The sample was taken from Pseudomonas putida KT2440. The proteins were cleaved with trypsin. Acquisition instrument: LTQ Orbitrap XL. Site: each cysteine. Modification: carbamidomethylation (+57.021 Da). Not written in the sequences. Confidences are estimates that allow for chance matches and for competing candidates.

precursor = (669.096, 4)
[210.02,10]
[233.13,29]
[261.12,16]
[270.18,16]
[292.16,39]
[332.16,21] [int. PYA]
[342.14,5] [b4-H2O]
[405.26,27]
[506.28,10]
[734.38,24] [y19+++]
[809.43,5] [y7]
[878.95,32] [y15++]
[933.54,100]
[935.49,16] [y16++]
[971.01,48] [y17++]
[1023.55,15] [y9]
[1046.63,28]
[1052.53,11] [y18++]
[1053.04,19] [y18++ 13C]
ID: SGSQLPYAITTPYRN[Deamidated]TIPVTHEAR
Assignment confidence: 80%
Lower-ranked matches: -